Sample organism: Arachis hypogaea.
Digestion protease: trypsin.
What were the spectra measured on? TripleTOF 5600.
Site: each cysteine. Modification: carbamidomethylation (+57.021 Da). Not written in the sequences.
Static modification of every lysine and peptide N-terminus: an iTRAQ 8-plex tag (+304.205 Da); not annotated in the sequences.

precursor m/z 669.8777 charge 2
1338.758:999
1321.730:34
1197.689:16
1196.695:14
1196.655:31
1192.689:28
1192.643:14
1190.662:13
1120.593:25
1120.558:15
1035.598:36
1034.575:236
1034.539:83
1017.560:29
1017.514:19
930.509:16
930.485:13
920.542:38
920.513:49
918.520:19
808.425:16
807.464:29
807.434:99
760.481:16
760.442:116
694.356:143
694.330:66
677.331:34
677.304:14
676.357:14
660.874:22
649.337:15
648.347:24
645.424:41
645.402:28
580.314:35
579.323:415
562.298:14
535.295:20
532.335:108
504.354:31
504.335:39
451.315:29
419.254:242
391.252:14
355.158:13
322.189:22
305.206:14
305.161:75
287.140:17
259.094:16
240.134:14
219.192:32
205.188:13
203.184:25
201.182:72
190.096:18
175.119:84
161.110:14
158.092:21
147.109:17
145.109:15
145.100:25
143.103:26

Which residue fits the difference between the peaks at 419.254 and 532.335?
They sit 113.081 apart, and that matches leucine or isoleucine (L/I) (residue mass 113.084).

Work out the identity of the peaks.
y1 +R = 175.119; y2 +F = 322.189; y5 +GTV = 579.323; y6 +N[Deamidated] = 694.356; y7 +L = 807.434; y8 +I = 920.513; b1 +N = 419.254; b2 +I = 532.335; b3 +L = 645.424; b4 +N[Deamidated] = 760.442; b6 +GT = 918.520; y1-NH3 = 158.092; y2-NH3 = 305.161; y5-NH3 = 562.298; y6-NH3 = 677.331; a2 = 504.354; p-H2O++ = 660.874; p = 1338.758

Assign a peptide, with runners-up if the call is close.
NILN[Deamidated]GTVFR [very strong]

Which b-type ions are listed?
b1, b2, b3, b4 and b6.

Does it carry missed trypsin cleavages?
No missed sites.

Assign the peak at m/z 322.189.
m/z 322.189, ion y2, the last 2 residues (FR), charge 1+.